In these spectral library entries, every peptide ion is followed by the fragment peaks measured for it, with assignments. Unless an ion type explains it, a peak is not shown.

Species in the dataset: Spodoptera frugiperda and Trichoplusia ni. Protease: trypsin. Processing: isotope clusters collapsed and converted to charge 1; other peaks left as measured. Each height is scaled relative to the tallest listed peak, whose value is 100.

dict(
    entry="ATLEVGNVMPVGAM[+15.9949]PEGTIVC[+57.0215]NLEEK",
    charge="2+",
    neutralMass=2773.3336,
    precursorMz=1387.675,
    mzs=[1990.942,1926.933,1859.897,1795.895,1663.768,1599.777,1471.714,1369.639,1162.579,1004.519,898.440,891.427,792.356,784.424,767.405,766.412,685.352,668.328,667.345,632.326,553.301,518.281,517.205,514.290,486.292,472.224,415.218,405.198,397.209,370.210,344.184,325.186,286.177,276.157,271.140,268.165,258.145,254.150,243.133,215.139,214.119,172.072,147.113,129.102],
    intensities=[12,25,69,100,31,43,29,19,47,26,24,73,89,75,54,23,31,56,16,19,17,20,13,24,12,31,69,15,16,21,17,22,12,17,43,53,14,16,40,24,14,14,18,22],
    assignment=["y18","y18-CH4SO","y17","y17-CH4SO","y15","y15-CH4SO","y13-CH4SO","b14-NH3","y10","y8","b9-NH3","y7","y6","b8","b8-NH3","b8-H2O","b7","b7-NH3","b7-H2O","y5","b6-H2O","y4","internal C[+57.0215]NLE","b5","a5","internal PVGAM[+15.9949]","b4","y3","b4-H2O","internal VGNV","internal TLE","internal PVGA","b3","y2","internal VGN","b3-H2O","y2-H2O","internal PVG","internal LE","internal TL","internal NV","internal GN","y1","y1-H2O"]
)
Confidence: 99%

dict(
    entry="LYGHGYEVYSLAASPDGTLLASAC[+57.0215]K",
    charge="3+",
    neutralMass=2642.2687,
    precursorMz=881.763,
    mzs=[1290.640,1219.597,1169.526,1151.518,1132.564,1082.494,1054.497,1035.512,919.430,820.362,762.420,649.335,536.249,465.215,378.182,307.143,272.160,270.107,229.118,215.139,213.087,201.124,187.144,185.092,173.129,159.077,147.113,143.082,136.076,130.087,129.103,110.072],
    intensities=[14,24,38,64,84,17,11,17,24,24,16,34,40,38,14,26,9,11,9,26,14,18,28,10,10,8,22,9,100,10,14,11],
    assignment=["y13","y12","b10","b10-H2O","y11","b9","a9","y10","b8","b7","y7","y6","y5","y4","y3","y2","internal SLA","internal PDG","internal EV","internal TL","internal PD","internal SL","internal TL-CO","internal SP","internal SL-CO","internal AS","y1","internal AA","Imm-Y","y1-NH3","y1-H2O","Imm-H"]
)
Confidence: 99%

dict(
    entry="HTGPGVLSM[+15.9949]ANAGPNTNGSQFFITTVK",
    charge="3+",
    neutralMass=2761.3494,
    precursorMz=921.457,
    mzs=[1610.817,1593.792,1553.794,1536.775,1342.701,1241.652,1209.568,1192.547,1152.547,1145.568,1134.532,1127.602,1088.545,1081.508,1017.513,983.557,967.465,896.428,878.419,855.500,832.429,768.398,749.397,731.384,708.430,662.363,644.356,634.367,561.361,549.280,531.267,521.285,448.277,370.173,347.229,313.150,295.139,269.125,246.181,239.114,235.075,217.064,216.098,212.103,186.087,184.108,155.082,147.113,130.086,129.102,127.087,120.081,110.072],
    intensities=[17,25,35,40,18,31,39,20,59,31,27,52,28,24,12,15,20,20,25,31,10,9,20,37,36,60,21,10,38,53,31,17,100,11,44,30,28,21,32,60,12,10,15,54,15,12,16,53,24,20,16,22,51],
    assignment=["y15","y15-NH3","y14","y14-NH3","y12","y11","b13","b13-NH3","b12","b13-CH4SO","b12-H2O","y10","b12-CH4SO","b11","b11-CH4SO","y8","b10","b9","b9-H2O","y7","y16-H2O++","y14-H2O++","b8","b8-H2O","y6","b7","b7-H2O","a7","y5","b6","b6-H2O","a6","y4","internal GPNT","y3","internal PNT","internal PNT-H2O","internal GPN","y2","b2","internal SM[+15.9949]","internal SM[+15.9949]-H2O","internal NT","internal PN","internal AN","internal PN-CO","internal GP","y1","y1-NH3","y1-H2O","internal GP-CO","Imm-F","Imm-H"]
)
Confidence: 99%